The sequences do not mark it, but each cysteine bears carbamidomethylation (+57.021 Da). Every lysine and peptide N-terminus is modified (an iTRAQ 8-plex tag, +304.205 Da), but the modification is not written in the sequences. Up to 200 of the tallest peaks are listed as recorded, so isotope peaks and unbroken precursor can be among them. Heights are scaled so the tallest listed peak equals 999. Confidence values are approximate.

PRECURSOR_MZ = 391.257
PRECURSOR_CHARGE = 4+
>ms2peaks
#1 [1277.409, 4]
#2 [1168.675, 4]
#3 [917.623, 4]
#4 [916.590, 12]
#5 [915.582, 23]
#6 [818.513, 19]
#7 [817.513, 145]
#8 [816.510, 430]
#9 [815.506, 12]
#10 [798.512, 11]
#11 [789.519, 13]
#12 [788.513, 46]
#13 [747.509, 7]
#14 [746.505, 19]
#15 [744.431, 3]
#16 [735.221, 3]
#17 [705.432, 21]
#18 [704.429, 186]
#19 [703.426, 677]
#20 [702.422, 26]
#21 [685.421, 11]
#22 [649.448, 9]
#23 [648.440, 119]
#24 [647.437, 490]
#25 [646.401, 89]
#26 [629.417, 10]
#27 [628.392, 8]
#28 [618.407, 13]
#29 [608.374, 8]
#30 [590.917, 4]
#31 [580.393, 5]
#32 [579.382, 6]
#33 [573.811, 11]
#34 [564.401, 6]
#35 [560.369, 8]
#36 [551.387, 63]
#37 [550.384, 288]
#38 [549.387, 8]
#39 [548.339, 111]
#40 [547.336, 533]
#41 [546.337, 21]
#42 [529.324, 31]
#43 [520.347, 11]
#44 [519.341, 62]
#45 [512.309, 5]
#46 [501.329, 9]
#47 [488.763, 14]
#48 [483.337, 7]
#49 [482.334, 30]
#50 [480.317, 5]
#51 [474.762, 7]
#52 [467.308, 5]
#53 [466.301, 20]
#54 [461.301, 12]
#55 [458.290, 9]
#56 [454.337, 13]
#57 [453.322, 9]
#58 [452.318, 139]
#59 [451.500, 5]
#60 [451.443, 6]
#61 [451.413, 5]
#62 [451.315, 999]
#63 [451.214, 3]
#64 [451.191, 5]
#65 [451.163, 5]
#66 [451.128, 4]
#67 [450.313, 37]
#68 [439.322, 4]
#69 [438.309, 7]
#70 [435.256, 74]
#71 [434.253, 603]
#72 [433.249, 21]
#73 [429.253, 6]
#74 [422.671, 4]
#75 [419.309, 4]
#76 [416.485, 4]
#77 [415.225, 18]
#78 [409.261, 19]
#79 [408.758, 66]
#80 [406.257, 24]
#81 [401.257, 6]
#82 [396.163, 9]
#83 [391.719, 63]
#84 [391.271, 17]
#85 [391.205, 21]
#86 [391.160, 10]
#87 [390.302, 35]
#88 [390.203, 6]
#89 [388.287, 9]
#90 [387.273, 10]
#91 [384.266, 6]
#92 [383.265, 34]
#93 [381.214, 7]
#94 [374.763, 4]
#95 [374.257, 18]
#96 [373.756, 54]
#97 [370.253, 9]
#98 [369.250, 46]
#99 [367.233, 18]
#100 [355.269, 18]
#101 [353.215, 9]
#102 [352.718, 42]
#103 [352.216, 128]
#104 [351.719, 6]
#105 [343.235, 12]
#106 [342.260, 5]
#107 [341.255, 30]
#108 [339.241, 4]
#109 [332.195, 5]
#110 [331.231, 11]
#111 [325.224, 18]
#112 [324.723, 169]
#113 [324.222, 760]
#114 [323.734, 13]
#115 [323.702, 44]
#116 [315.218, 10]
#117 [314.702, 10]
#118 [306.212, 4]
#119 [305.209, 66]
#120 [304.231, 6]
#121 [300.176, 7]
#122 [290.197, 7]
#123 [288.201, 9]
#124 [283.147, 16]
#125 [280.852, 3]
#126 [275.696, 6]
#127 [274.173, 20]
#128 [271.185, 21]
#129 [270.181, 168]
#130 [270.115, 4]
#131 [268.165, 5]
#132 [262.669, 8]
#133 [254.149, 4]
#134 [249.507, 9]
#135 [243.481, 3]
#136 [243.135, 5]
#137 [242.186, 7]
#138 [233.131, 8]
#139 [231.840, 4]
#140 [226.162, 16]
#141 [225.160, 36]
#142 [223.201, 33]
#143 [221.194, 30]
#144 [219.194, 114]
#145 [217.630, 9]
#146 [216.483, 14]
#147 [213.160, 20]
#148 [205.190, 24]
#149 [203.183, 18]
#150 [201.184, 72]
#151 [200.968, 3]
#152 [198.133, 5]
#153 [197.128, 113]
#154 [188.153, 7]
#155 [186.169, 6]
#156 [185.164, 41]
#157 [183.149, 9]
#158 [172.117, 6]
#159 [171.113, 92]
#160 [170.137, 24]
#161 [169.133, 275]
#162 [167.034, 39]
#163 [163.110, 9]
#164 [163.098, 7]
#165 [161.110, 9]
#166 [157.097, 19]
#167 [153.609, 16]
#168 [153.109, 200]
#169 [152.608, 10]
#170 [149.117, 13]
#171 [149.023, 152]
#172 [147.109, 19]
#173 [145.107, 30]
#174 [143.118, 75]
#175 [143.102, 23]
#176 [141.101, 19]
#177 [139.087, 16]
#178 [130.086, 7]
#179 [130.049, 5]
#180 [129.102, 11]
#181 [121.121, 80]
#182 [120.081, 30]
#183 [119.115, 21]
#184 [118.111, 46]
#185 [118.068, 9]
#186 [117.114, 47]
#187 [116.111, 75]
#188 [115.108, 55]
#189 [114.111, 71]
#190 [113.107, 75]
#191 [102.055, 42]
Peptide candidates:
#1 ELVGLVPVK [confident]
Modified residues: only the fixed ones; Chemical formula: C59[13C]14H128N16[15N]2O18; Calculated mass: 1561.0064 Da; Matched intensity: 77%; Backbone bonds with an ion: 8 of 8; From protein: AAA+ ATPase domain-containing protein (PHATRDRAFT_42728, B7FPB9); Position in protein: 226-234; Protein's organism: Phaeodactylum tricornutum; Stretches of unproven order: none
Annotation:
- y1, 451.315
- y3 2+, 324.222
- b4, 703.426
- b1, 434.253
- b2, 547.336
- y3, 647.437
- b5, 816.510
- y2, 550.384
- int VP-CO, 169.133
- b4 isotope, 704.429
- y3 2+ isotope, 324.723
- int LVG, 270.181
- b5 isotope, 817.513
- y3 isotope, 648.440
- int VP, 197.128
- b2 isotope, 548.339
- int GL, 171.113
- b3, 646.401
- reporter, 121.121
- int GL-CO, 143.118
- reporter, 113.107
- reporter, 116.111
- b1 isotope, 435.256
- reporter, 114.111
- tag ion, 305.209
- y2 isotope, 551.387
- a2, 519.341
- reporter, 115.108
- y4 2+, 373.756
- reporter, 117.114
- a5, 788.513
- int VGLV, 369.250
- reporter, 118.111
- imm(E), 102.055
- int LV-CO, 185.164
- int LVGL, 383.265
- b2-H2O, 529.324
- int VP-CO isotope, 170.137
- a1, 406.257
- b6, 915.582
- b4 2nd isotope, 705.432
- int LVG isotope, 271.185
- reporter, 119.115
- int LV, 213.160
- int VG, 157.097
- y4, 746.505
- b5 2nd isotope, 818.513
- y3 2+ 2nd isotope, 325.224
- int GLVP, 367.233
- y4 2+ isotope, 374.257
- a3, 618.407
- a5 isotope, 789.519
- b6 isotope, 916.590
- int VG-CO, 129.102
- a2 isotope, 520.347
- b4-H2O, 685.421
- y3 2nd isotope, 649.448
- int VGLV isotope, 370.253
- b3-H2O, 628.392
- y4 isotope, 747.509
- int LVGL isotope, 384.266
- int GL isotope, 172.117
- int LV-CO isotope, 186.169
- y2 2+, 275.696
- int VP isotope, 198.133
- tag ion isotope, 306.212

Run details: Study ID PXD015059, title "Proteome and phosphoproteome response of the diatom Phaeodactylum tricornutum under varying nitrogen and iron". The sample was taken from Phaeodactylum tricornutum. Experimental condition: material: cells. Digested with trypsin. The instrument in this experiment was LTQ Orbitrap Velos.